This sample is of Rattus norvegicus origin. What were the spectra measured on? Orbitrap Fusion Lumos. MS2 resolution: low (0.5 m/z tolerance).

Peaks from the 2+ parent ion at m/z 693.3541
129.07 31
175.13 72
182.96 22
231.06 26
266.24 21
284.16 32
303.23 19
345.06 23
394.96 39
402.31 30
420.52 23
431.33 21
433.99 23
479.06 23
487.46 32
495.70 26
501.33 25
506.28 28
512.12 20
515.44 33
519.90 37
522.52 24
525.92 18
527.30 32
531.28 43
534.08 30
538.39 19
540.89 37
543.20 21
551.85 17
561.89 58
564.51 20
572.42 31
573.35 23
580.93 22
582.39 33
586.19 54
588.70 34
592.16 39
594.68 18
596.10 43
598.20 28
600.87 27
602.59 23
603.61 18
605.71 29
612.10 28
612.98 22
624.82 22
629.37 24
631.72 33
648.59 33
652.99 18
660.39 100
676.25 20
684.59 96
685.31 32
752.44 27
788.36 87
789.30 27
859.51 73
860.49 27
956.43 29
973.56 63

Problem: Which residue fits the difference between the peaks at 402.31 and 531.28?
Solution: Spacing 128.97 -> glutamate (E), residue mass 129.04.

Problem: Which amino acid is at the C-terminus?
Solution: Arginine, symbol R.

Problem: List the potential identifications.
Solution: [-17.0265]-QATENAKEEVKR
Estimated probability: 99%

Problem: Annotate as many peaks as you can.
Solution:
175.13 y1
182.96 b2
284.16 b3
303.23 y2
394.96 y6++
402.31 y3
487.46 y8++
527.30 b5
531.28 y4
551.85 y9++
598.20 b6
602.59 y10++
660.39 y5
684.59 precursor-H2O++
788.36 y6
789.30 y6 isotope
859.51 y7
860.49 y7 isotope
956.43 a9 or y8-NH3
973.56 y8

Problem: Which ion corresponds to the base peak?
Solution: The ion y5 accounts for m/z 660.39: the last 5 residues (EEVKR), charge 1+.